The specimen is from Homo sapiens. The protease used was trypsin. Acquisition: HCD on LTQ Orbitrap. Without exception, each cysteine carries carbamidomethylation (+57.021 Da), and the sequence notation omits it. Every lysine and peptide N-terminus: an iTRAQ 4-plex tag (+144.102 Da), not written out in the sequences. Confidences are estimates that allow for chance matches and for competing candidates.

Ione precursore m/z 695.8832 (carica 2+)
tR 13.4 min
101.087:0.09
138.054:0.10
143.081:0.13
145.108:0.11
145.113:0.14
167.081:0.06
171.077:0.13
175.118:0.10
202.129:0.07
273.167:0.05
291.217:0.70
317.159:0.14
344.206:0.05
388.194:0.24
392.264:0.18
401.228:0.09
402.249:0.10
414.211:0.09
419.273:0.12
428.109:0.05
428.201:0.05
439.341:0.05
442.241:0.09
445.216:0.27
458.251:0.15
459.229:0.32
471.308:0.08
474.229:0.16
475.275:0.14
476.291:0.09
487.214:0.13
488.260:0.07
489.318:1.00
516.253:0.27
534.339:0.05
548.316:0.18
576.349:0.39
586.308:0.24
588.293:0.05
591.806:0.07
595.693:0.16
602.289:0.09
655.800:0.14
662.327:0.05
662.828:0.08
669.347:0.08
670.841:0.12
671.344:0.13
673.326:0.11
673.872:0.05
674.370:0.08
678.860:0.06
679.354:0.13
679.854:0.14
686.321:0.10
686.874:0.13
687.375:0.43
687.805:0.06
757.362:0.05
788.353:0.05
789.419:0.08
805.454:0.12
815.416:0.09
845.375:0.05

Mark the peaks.
  291.217 y1
  344.206 b2
  392.264 y2
  401.228 b3
  458.251 b4
  471.308 y3-H2O
  489.318 y3
  576.349 y4
  586.308 b5
  669.347 b6-H2O
  686.874 prec-H2O 2+
  687.375 prec-NH3 2+
  805.454 y6
  815.416 b7

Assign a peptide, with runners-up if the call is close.
AQGGQTQSPTK (near certain)

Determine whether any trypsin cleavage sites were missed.
No, none.

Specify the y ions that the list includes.
y1, y2, y3, y4 and y6.